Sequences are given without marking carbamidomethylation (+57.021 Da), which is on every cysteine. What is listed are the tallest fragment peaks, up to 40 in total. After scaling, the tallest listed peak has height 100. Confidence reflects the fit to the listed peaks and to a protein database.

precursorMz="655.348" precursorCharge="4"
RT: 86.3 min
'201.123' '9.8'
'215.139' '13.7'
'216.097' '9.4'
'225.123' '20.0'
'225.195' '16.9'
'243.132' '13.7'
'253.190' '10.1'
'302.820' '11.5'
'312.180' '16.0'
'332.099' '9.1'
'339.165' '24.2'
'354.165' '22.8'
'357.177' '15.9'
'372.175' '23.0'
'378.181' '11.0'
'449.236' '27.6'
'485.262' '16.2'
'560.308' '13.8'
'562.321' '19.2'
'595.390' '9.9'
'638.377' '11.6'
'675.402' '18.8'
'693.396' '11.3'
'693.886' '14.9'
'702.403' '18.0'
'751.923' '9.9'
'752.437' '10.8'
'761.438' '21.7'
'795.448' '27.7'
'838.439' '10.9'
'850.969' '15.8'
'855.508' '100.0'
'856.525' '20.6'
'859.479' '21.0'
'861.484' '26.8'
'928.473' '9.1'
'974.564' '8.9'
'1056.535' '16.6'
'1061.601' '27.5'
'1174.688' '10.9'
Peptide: (+42.01)-LSELSNSQQSVQTLSLWLIHHR
Match confidence: 0.85
Also possible: something else, probability 0.15
Theoretical neutral mass: 2617.3612 Da; Explained intensity: 57%; Residues whose order the peaks leave open: L1-S2, S5-Q8, H21-R22
Ions assigned: 201.123 -> int. LS; 215.139 -> a2; 216.097 -> int. SQ; 225.123 -> y3++; 243.132 -> b2; 312.180 -> y2; 354.165 -> b3-H2O; 372.175 -> b3; 449.236 -> y3; 485.262 -> b4; 562.321 -> y4; 638.377 -> y10++; 675.402 -> y5; 693.396 -> y11-H2O++; 693.886 -> y11-NH3++; 702.403 -> y11++; 751.923 -> y12++; 795.448 -> y13++; 850.969 -> y14-NH3++; 859.479 -> y14++; 861.484 -> y6; 974.564 -> y7; 1061.601 -> y8; 1174.688 -> y9

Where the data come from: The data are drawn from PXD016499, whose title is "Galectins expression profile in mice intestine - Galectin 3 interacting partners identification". The sample under study is from Mus musculus. Sample details: strain: C57BL/6; material: jejunum enterocytes. Peptides were generated by digestion with trypsin. Fragmented using HCD.